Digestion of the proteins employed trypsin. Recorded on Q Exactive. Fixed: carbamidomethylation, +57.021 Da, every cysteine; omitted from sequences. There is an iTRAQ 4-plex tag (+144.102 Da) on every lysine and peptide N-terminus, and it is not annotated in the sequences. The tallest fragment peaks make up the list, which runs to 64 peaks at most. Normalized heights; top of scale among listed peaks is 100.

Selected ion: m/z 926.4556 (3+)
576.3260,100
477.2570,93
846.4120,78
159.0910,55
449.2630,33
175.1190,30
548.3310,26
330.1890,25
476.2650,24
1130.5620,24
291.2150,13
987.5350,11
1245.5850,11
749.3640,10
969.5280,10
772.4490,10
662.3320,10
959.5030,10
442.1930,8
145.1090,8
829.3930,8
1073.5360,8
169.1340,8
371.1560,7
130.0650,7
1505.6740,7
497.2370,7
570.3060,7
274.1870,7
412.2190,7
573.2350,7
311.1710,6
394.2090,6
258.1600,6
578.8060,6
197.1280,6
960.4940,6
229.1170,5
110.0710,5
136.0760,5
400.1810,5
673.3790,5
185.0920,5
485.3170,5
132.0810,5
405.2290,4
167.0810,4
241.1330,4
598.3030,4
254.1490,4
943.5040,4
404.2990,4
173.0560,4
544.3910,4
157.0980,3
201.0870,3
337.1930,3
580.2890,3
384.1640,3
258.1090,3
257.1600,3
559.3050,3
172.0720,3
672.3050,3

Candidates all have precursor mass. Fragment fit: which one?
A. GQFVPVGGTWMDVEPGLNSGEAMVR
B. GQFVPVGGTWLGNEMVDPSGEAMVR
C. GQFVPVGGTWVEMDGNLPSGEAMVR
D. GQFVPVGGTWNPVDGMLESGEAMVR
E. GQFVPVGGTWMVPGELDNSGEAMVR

GQFVPVGGTWVEMDGNLPSGEAMVR, labeled C. Tally of matched b and y ions: 13 for A, 13 for B, 18 for C, 12 for D and 12 for E.

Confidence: secure
Identified fragments:
| m/z | ion |
|---|---|
| 576.3260 | b4 |
| 477.2570 | b3 |
| 846.4120 | y8 |
| 159.0910 | immonium W |
| 449.2630 | a3 |
| 175.1190 | y1 |
| 548.3310 | a4 |
| 330.1890 | b2 |
| 476.2650 | y4 |
| 1130.5620 | y11 |
| 987.5350 | b9 |
| 1245.5850 | y12 |
| 749.3640 | y7 |
| 969.5280 | b9-H2O |
| 772.4490 | b6 |
| 662.3320 | y6 |
| 959.5030 | y9 |
| 442.1930 | int(PSGEA) |
| 145.1090 | tag ion |
| 829.3930 | y8-NH3 |
| 1073.5360 | y10 |
| 169.1340 | int(VP-CO) |
| 371.1560 | int(PSGE) |
| 1505.6740 | y14 |
| 274.1870 | y2 |
| 412.2190 | int(NLPS) |
| 573.2350 | int(PSGEAM) |
| 311.1710 | int(PVGG) |
| 197.1280 | int(VP) |
| 229.1170 | int(VE) |
| 400.1810 | int(DGNL) |
| 673.3790 | b5 |
| 185.0920 | int(PS) |
| 405.2290 | y3 |
| 167.0810 | int(PS-H2O) |
| 254.1490 | int(PVG) |
| 173.0560 | int(DG) |
| 157.0980 | int(VG) |
| 201.0870 | int(EA) |
| 258.1090 | int(GEA) |
| 257.1600 | y2-NH3 |
| 559.3050 | b4-NH3 |
| 172.0720 | int(GN) |